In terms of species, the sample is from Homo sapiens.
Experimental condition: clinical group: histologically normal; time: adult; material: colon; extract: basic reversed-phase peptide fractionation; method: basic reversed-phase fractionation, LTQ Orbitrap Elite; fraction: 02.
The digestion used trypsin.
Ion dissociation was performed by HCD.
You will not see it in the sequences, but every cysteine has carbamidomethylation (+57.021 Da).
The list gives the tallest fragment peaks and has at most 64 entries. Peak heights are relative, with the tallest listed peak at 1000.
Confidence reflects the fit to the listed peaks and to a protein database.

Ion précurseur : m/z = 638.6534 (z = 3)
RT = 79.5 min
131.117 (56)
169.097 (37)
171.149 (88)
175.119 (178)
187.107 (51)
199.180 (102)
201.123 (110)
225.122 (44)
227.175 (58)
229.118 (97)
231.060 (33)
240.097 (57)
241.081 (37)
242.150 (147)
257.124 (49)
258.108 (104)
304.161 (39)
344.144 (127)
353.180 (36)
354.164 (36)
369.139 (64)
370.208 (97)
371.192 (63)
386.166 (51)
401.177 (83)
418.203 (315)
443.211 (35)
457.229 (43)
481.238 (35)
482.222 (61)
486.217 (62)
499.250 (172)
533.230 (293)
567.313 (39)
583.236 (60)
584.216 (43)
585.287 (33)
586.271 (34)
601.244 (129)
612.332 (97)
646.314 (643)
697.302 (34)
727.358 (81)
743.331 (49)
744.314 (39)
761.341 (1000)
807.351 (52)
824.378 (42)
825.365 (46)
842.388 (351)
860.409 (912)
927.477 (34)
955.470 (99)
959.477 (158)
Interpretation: LQQELDDLVVDLDNQ(+0.98)R - probable
Formula: C80H132N22O32
Theoretical neutral mass: 1912.9378 Da
Precursor mass error: +0.3 ppm
Explained intensity: 87%
Taxon: Homo sapiens
Order not fixed by the main ion series: L1-Q2
Fragment matches:
y(1): 175.12
int(LD-CO): 201.12
b(2)-NH3: 225.12
int(LD): 229.12
int(DD): 231.06
int(QE-H2O): 240.10
b(2): 242.15
int(QQ): 257.12
int(QE): 258.11
y(2): 304.16
int(LDD): 344.14
b(3)-NH3: 353.18
b(3): 370.21
int(QEL): 371.19
int(QQE): 386.17
y(3)-NH3: 401.18
y(3): 418.20
int(DDLV): 443.21
int(LDDL): 457.23
b(4)-H2O: 481.24
b(4)-NH3: 482.22
int(QELD): 486.22
b(4): 499.25
y(4): 533.23
y(10)-H2O++: 585.29
b(5): 612.33
y(5): 646.31
b(6): 727.36
y(6)-H2O: 743.33
y(6)-NH3: 744.31
y(6): 761.34
b(7)-H2O: 824.38
b(7)-NH3: 825.37
b(7): 842.39
y(7): 860.41
a(8): 927.48
b(8): 955.47
y(8): 959.48